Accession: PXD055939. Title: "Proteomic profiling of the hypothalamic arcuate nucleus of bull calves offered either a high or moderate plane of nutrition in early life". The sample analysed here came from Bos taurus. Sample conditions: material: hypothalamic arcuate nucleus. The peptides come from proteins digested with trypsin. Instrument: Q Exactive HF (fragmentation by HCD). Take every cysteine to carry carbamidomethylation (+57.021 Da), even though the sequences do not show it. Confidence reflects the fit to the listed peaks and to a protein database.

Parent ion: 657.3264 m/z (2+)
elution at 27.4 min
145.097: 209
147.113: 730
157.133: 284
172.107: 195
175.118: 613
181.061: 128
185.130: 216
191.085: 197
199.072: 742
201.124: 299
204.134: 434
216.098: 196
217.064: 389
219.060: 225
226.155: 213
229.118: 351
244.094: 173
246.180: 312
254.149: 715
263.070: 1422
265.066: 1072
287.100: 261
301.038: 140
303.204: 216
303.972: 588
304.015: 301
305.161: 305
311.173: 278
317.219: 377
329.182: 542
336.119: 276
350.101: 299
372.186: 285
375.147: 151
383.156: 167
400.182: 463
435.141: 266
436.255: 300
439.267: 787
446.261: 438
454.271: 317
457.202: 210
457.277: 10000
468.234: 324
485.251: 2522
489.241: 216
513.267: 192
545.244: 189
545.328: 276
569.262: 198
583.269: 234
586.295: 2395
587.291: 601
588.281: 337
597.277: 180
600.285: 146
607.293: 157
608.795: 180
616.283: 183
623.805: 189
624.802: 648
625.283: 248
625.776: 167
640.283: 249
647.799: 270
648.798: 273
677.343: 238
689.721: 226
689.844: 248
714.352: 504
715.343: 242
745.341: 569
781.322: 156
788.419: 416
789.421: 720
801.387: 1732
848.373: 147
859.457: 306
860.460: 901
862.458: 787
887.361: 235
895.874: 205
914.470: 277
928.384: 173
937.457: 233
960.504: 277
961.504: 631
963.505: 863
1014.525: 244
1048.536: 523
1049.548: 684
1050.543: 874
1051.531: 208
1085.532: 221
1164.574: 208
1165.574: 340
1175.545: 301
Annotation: 175.118: y1+ | 489.241: y4+ | 586.295: y5+ | 714.352: y6+ | 801.387: y7+ | 914.470: y8+ | 1085.532: y10+ | 229.118: b2+ | 400.182: b4+ | 513.267: b5+ | 569.262: y5-NH3+ | 383.156: b4-NH3+ | 583.269: b6-NH3+ | 201.124: a2+ | 372.186: a4+
Candidate sequences:
1) LDGNLSQPGQER 0.99
PTMs: none; Molecular formula: C53H88N18O21; Theoretical neutral mass: 1312.6371 Da; Mass error: +0.8 ppm; Share of listed intensity explained: 16%; Bonds covered: 7 of 11; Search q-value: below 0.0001; Taxon: Bos taurus; Observed mass: 1312.638 Da; Residues the ladder does not order: L1-D2, G3-N4, G9-E11